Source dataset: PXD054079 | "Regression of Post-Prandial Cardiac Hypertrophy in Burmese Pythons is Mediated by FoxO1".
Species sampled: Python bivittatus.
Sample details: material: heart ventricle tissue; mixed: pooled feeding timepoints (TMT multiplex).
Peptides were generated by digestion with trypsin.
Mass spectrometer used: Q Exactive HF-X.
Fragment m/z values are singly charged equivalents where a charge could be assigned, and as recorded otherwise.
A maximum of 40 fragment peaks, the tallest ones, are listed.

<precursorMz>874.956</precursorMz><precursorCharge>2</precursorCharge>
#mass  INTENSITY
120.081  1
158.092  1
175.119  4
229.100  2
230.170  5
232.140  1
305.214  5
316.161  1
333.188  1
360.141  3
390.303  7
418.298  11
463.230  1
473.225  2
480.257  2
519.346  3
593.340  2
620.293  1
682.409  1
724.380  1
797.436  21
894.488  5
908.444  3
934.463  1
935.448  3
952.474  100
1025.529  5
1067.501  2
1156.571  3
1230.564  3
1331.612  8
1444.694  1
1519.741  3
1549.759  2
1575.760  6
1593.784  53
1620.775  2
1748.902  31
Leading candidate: [+304.2071]-ITYDPMMLFTGR
Confidence: 0.99
Could also be: none found
PTMs: a TMTpro tag on the N-terminus; Formula: C73[13C]7H126N16[15N]2O21S2; Backbone bonds with an ion: 11 of 11
Matched peaks: 120.081 (imm(F)) | 158.092 (y1-17) | 175.119 (y1) | 229.100 (int. PM) | 232.140 (y2) | 305.214 (tag ion) | 316.161 (y3-17) | 333.188 (y3) | 360.141 (int. PMM) | 390.303 (a1) | 418.298 (b1) | 463.230 (y4-17) | 473.225 (int. PMML) | 480.257 (y4) | 519.346 (b2) | 593.340 (y5) | 620.293 (int. PMMLF) | 682.409 (b3) | 724.380 (y6) | 797.436 (b4) | 894.488 (b5) | 934.463 (y8-18) | 935.448 (y8-17) | 952.474 (y8) | 1025.529 (b6) | 1067.501 (y9) | 1156.571 (b7) | 1230.564 (y10) | 1331.612 (y11) | 1748.902 (parent)